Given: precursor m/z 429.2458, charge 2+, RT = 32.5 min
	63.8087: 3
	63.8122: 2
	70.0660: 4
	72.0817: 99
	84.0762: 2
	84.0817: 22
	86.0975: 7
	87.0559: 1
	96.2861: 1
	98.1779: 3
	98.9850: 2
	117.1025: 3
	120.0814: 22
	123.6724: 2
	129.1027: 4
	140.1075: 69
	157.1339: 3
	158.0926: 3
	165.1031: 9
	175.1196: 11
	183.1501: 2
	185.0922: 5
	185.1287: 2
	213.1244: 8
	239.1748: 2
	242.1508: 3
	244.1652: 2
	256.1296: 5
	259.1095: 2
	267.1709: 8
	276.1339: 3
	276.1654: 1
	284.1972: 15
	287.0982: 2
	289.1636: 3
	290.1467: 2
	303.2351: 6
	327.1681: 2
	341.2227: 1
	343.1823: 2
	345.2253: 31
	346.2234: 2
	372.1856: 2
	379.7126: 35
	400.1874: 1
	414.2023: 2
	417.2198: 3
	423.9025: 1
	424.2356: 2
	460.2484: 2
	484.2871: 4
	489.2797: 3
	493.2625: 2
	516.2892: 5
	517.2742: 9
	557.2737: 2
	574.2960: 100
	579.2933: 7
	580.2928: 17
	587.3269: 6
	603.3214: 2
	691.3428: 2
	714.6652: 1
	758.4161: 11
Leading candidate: VK[Propionyl]GGDGIR (fairly confident)
Calculated monoisotopic mass: 856.4767 Da
Error: +0.4 ppm
Matched intensity: 57%
Backbone bonds with an ion: 6 of 7
Protein match: LIM and cysteine-rich domains protein 1 (LMCD1, Q9NZU5)
Protein positions: 85-92
Measured neutral mass: 856.477 Da
Order taken from the database: G6-I7
What each peak is: 72.08 [imm(V)], 86.10 [imm(L/I)], 158.09 [y1-NH3], 175.12 [y1], 242.15 [internal-K[Propionyl]G], 267.17 [b2-NH3], 284.20 [b2], 287.10 [internal-GGDG], 341.22 [b3], 345.23 [y3], 379.71 [y7^2], 414.20 [internal-K[Propionyl]GGD], 460.25 [y4], 517.27 [y5], 557.27 [y6-NH3], 574.30 [y6], 758.42 [y7]

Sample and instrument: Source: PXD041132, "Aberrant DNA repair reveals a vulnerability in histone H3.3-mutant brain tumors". Sample: Homo sapiens. The peptides result from digestion with trypsin. Which instrument and fragmentation? Q Exactive HF and HCD.